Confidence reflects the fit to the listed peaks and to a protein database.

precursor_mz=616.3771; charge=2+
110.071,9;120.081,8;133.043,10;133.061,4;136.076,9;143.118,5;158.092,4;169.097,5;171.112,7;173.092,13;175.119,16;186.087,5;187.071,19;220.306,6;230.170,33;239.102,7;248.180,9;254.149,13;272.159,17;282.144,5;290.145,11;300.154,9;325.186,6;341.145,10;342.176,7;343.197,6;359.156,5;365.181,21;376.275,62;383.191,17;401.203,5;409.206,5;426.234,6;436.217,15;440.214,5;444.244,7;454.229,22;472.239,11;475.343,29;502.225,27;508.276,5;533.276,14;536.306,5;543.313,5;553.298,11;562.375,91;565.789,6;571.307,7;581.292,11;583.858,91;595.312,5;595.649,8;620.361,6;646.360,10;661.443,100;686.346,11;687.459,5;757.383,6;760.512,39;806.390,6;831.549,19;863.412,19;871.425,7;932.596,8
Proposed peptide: EGLTAVVSVK[TMT6plex]
Confidence in the match: confident
Formula: C52[13C]4H99N12[15N]O17
Error: +0.8 ppm
Explained intensity: 55%
Cleavages seen: 8 of 9
Organism: Oceanidesulfovibrio marinus
Measured neutral mass: 1230.740 Da
Explained peaks:
y1+ +K[TMT6plex]	376.275
y2+ +V	475.343
y3+ +S	562.375
y4+ +V	661.443
y5+ +V	760.512
y6+ +A	831.549
y7+ +T	932.596
b2+ +EG	187.071
b3+ +L	300.154
b4+ +T	401.203
b5+ +A	472.239
b6+ +V	571.307
b3-H2O+	282.144
b4-H2O+	383.191
b5-H2O+	454.229
b6-H2O+	553.298
a3+	272.159
a5+	444.244
a6+	543.313
int. GL-CO	143.118
int. GL	171.112
int. TA	173.092
int. GLTA	343.197
cleaved tag	230.170

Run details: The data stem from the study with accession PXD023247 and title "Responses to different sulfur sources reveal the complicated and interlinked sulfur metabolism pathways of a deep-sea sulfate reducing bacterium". Origin (species): Oceanidesulfovibrio marinus. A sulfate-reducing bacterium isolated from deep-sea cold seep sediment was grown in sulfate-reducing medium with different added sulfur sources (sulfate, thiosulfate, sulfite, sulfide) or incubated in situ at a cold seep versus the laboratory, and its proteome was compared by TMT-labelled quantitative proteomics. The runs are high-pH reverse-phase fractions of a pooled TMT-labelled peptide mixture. Sample details: run type: fraction series; strain: CS1; material: cells. Proteolysis: trypsin. For these measurements the instrument was Q Exactive Plus and fragmentation was done by HCD.